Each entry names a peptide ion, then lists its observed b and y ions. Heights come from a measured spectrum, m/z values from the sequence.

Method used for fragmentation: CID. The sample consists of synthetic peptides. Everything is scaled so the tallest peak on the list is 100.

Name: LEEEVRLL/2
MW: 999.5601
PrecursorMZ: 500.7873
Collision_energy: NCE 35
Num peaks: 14
243.134 49 b2
245.186 9 y2
372.177 9 b3
378.698 6 b6^2
379.724 4 y6^2
401.287 22 y3
435.240 19 b7^2
444.245 12 y7^2
600.288 8 b5
629.398 19 y5
756.389 17 b6
758.441 100 y6
869.473 9 b7
887.483 5 y7

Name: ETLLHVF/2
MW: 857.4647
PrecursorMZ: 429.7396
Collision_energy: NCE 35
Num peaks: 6
166.086 52 y1
265.155 13 y2
314.694 32 y5^2
402.214 100 y3
515.298 35 y4
628.382 16 y5

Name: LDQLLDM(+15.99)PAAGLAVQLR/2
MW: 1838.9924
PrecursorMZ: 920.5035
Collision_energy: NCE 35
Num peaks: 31
288.203 3 y2
357.177 6 b3
416.262 15 y3
470.261 7 b4
515.330 17 y4
583.345 10 b5
586.367 33 y5
685.877 1 y13^2
698.372 10 b6
699.451 9 y6
742.419 6 y14^2
756.473 41 y7
806.448 12 y15^2
827.510 29 y8
845.407 39 b7
863.961 4 y16^2
898.547 12 y9
942.460 1 b8
995.600 100 y10
1013.497 8 b9
1084.534 20 b10
1141.556 6 b11
1142.635 34 y11
1254.640 17 b12
1257.662 49 y12
1325.677 12 b13
1370.746 16 y13
1424.745 17 b14
1483.830 3 y14
1552.804 4 b15
1665.888 7 b16

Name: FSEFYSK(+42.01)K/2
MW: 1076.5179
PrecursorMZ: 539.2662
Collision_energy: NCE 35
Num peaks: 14
235.108 28 b2
317.218 7 y2
364.150 21 b3
404.250 49 y3
422.216 5 y6^2
465.732 5 y7^2
511.219 46 b4
567.314 75 y4
674.282 13 b5
714.382 84 y5
761.314 2 b6
843.425 100 y6
930.457 25 y7
931.420 13 b7

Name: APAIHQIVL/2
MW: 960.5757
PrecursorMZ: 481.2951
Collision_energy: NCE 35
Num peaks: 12
231.170 14 y2
353.218 1 b4
366.214 17 b7^2
415.748 100 b8^2
445.777 7 y8^2
472.313 16 y4
490.277 2 b5
609.372 2 y5
618.336 2 b6
731.420 33 b7
793.493 3 y7
830.488 21 b8

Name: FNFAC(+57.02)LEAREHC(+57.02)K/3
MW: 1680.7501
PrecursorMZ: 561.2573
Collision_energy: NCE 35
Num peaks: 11
262.119 14 b2
400.695 5 y6^2
409.187 5 b3
465.217 3 y7^2
480.224 1 b4
521.759 4 y8^2
555.263 8 b9^2
601.774 32 y9^2
637.292 35 y10^2
710.827 100 y11^2
768.330 19 b12^2

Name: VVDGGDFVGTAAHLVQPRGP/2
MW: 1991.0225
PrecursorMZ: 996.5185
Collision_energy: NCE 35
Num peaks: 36
329.193 5 y3
426.246 60 y4
543.241 4 b6
554.305 50 y5
602.333 3 y12^2
651.867 3 y13^2
653.373 40 y6
690.309 12 b7
725.402 34 y14^2
766.457 46 y7
782.915 6 y15^2
783.899 2 b16^2
789.378 7 b8
811.426 5 y16^2
832.426 1 b17^2
839.937 95 y17^2
846.399 2 b9
897.450 34 y18^2
903.516 57 y8
910.476 15 b18^2
938.987 15 b19^2
946.984 3 y19^2
947.447 9 b10
974.553 43 y9
1018.484 3 b11
1045.590 30 y10
1089.521 4 b12
1146.638 15 y11
1203.659 100 y12
1226.580 26 b13
1302.728 23 y13
1339.664 32 b14
1438.733 60 b15
1449.796 12 y14
1566.791 62 b16
1793.893 2 y18

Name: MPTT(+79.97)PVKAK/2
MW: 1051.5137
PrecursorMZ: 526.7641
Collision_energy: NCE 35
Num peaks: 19
218.150 10 y2
229.101 6 b2
271.687 2 y5^2
330.148 6 b3
346.245 17 y3
412.717 60 y7^2
418.193 3 b7^2
445.313 5 y4
453.711 6 b8^2
461.244 100 y8^2
511.162 18 b4
542.366 55 y5
608.215 1 b5
707.283 6 b6
723.380 8 y6
824.428 20 y7
835.378 17 b7
906.415 6 b8
921.481 25 y8

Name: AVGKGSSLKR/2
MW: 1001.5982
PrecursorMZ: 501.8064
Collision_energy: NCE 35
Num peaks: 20
171.113 3 b2
175.119 18 y1
228.134 4 b3
294.161 2 b7^2
295.685 4 y5^2
303.214 3 y2
324.195 4 y6^2
356.229 4 b4
388.243 12 y7^2
413.251 6 b5
414.751 4 b9^2
416.298 90 y3
466.288 30 y9^2
587.315 24 b7
590.362 16 y5
647.383 100 y6
700.399 4 b8
775.478 5 y7
828.494 17 b9
832.500 31 y8

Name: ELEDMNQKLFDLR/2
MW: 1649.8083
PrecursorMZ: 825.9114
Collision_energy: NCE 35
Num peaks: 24
288.203 98 y2
403.230 12 y3
487.203 5 b4
517.293 2 y8^2
550.298 24 y4
551.266 5 b9^2
582.813 32 y9^2
618.244 5 b5
640.327 32 y10^2
663.382 41 y5
704.848 17 y11^2
761.390 17 y12^2
791.477 32 y6
860.345 7 b7
919.536 12 y7
988.440 5 b8
1033.579 24 y8
1101.525 15 b9
1164.619 20 y9
1248.593 7 b10
1279.646 10 y10
1363.620 100 b11
1408.689 5 y11
1476.704 5 b12

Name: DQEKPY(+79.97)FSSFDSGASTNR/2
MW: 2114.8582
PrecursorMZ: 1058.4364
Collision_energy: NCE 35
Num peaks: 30
373.135 9 b3
390.210 2 y3
477.242 5 y4
501.230 3 b4
548.279 3 y5
605.300 6 y6
692.332 46 y7
807.359 9 y8
808.325 8 y14^2
841.313 2 b6
863.835 6 b15^2
872.372 30 y15^2
936.894 4 y16^2
954.428 7 y9
971.381 2 b17^2
988.381 6 b7
1000.923 20 y17^2
1041.460 36 y10
1128.492 14 y11
1162.445 2 b9
1275.560 7 y12
1309.514 3 b10
1424.541 30 b11
1511.573 1 b12
1518.590 5 y13
1568.594 1 b13
1615.642 100 y14
1639.631 4 b14
1743.737 1 y15
1941.754 2 b17

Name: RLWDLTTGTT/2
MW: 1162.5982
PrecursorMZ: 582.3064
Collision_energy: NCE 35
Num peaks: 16
221.113 83 y2
270.192 3 b2
342.695 24 b5^2
379.182 17 y4
456.272 21 b3
472.253 21 b8^2
480.230 48 y5
522.777 90 b9^2
571.299 24 b4
593.314 10 y6
684.383 62 b5
708.341 10 y7
785.430 86 b6
894.420 7 y8
943.500 100 b8
1044.547 45 b9

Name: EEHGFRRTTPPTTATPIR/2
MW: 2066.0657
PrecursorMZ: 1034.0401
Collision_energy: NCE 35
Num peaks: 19
385.256 2 y3
557.341 2 y5
658.388 2 y6
734.423 3 y13^2
756.342 15 b6
807.957 2 y14^2
836.468 6 y15^2
841.916 2 b15^2
856.489 2 y8
890.442 3 b16^2
904.998 92 y16^2
912.443 25 b7
946.984 100 b17^2
953.541 22 y9
969.519 37 y17^2
1013.491 28 b8
1054.589 9 y10
1155.637 15 y11
1311.738 8 y12